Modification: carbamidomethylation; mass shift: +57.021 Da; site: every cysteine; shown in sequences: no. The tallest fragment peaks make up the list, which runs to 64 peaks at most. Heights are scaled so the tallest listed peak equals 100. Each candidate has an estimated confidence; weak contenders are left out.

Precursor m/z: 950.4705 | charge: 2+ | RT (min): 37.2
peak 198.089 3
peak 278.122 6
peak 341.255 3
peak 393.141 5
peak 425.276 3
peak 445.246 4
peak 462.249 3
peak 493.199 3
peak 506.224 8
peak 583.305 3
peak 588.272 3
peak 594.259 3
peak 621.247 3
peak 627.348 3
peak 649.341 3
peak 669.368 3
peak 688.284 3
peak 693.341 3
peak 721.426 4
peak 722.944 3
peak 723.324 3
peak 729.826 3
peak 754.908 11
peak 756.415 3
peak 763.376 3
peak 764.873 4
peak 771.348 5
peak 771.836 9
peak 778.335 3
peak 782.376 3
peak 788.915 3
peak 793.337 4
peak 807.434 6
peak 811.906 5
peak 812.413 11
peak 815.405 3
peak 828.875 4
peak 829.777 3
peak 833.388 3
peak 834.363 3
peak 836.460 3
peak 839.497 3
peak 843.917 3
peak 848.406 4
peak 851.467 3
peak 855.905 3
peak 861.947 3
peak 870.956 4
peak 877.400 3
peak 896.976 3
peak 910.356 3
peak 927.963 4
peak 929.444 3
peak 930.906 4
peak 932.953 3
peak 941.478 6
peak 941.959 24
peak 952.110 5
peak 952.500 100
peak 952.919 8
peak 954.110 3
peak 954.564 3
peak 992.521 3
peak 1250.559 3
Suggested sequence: NYDLDTAKEEAYQLVK 99%
Elemental formula: C84H130N20O30
Precursor error: +0.1 ppm
Matched intensity: 19%
Backbone bonds with an ion: 8 of 15
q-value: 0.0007
Precursor neutral mass: 1898.926 Da
Order not shown by the fragments: N1-Y2, T6-A7, K8-E10, Y12-Q13, L14-K16
Peak assignments: {"y6": 721.426, "y14 2+": 811.906, "b3 +NYD": 393.141, "b4 +L": 506.224, "b5 +D": 621.247, "b7 +TA": 793.337, "b11": 1250.559, "b13 2+ +YQ": 771.348, "y3-H2O": 341.255, "precursor-H2O 2+": 941.478, "precursor-NH3 2+": 941.959}

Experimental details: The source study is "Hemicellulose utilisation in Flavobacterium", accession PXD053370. The sample under study is from Flavobacterium sp. F52. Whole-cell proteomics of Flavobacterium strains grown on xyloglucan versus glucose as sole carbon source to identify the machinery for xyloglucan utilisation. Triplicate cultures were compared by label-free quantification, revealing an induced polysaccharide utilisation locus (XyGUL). Conditions of this sample: material: whole cells; medium: minimal A medium with glucose. Digested with trypsin. Analysis was carried out on Orbitrap Fusion.